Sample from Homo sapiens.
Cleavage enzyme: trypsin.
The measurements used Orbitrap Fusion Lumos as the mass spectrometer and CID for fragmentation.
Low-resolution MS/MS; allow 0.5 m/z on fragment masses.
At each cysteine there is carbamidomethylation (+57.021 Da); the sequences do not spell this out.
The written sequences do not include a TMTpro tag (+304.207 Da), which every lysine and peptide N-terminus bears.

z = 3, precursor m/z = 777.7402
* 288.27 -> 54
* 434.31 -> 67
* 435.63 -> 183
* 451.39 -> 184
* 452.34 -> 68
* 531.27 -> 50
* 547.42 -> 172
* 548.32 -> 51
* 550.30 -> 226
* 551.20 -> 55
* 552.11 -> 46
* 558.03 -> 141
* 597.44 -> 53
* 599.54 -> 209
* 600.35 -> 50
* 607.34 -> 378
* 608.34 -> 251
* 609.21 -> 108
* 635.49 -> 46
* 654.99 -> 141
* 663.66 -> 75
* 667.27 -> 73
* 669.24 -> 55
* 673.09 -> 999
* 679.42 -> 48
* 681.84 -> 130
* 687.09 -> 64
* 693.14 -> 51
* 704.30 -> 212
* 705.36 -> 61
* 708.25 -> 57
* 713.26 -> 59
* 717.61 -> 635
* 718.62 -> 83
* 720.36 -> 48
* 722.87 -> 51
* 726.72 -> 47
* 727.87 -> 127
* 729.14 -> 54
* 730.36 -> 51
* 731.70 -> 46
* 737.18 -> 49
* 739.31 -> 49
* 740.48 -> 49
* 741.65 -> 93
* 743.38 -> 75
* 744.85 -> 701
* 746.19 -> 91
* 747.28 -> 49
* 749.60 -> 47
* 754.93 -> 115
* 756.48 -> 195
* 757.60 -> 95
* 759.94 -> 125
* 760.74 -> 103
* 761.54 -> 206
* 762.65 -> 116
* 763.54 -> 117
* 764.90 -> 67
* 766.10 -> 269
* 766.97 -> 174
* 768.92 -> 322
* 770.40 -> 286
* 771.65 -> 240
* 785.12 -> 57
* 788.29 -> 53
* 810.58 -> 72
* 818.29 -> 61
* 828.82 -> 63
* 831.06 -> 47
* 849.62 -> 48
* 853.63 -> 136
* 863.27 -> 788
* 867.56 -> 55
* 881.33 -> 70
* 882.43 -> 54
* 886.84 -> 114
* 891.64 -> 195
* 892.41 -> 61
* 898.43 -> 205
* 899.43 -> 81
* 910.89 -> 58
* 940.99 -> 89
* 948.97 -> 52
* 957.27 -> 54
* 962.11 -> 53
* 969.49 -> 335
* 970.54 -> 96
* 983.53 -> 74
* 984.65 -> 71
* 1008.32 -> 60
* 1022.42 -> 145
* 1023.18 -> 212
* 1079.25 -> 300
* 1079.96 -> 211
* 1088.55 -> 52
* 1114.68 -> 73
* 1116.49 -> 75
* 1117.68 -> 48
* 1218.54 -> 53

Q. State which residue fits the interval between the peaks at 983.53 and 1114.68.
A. Taking the difference yields 131.15, in agreement with methionine (M), residue mass 131.04.

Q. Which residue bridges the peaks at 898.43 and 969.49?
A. The spacing of 71.06 matches alanine (A), whose residue mass is 71.04.

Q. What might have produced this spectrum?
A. ELPEPLMTFAQYGDFLR
Match confidence: firm
Alternative assignments: none

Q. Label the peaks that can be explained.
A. 288.27 y2+; 434.31 b1+; 547.42 b2+; 548.32 b2+ isotope; 550.30 y4+; 551.20 y4+ isotope; 599.54 b8-H2O++; 607.34 y5+; 673.09 b9-H2O++; 681.84 b9++; 717.61 b10++; 770.40 y6+; 863.27 b12++; 891.64 b13++; 898.43 y7+; 899.43 y7+ isotope; 969.49 y8+; 970.54 y8+ isotope; 983.53 b6+; 1022.42 b15++; 1079.25 b16++; 1114.68 b7+; 1116.49 y9+; 1117.68 y9+ isotope

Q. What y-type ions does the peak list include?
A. y2, y4, y5, y6, y7, y8 and y9.

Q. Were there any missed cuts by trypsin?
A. None present.

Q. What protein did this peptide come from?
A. Unconventional myosin-IXb (MYO9B, Q13459), residues 1777 to 1793.